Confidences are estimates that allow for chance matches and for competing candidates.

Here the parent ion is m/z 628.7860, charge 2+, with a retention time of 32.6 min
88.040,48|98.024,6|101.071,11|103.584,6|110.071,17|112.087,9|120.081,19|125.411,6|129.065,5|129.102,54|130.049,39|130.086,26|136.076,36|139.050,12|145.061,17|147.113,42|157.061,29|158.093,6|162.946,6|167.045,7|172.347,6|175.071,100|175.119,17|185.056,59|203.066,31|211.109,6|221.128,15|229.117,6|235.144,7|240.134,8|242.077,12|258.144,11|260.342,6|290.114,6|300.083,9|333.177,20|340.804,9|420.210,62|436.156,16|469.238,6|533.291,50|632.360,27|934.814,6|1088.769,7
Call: DSDGSYVLSGEK
Estimated probability: 0.99
Modified residues: none
Chemical formula: C52H81N13O23
Monoisotopic mass: 1255.5568 Da
Protein match: GTPase Obg (cgtA, A0A0B6AUJ4)
Species: Priestia megaterium
Marked peaks: 147.113 -> y1 +K | 333.177 -> y3 +GE | 420.210 -> y4 +S | 533.291 -> y5 +L | 632.360 -> y6 +V | 203.066 -> b2 +DS | 129.102 -> y1-H2O | 130.086 -> y1-NH3 | 258.144 -> y2-H2O | 185.056 -> b2-H2O | 300.083 -> b3-H2O | 88.040 -> a1 | 175.071 -> a2 | 145.061 -> internal GS | 136.076 -> imm(Y)

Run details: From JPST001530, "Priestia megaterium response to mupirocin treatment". The sample was sourced from Priestia megaterium NBRC 15308 = ATCC 14581. The digestion used trypsin. The mass spectrometer was Q Exactive.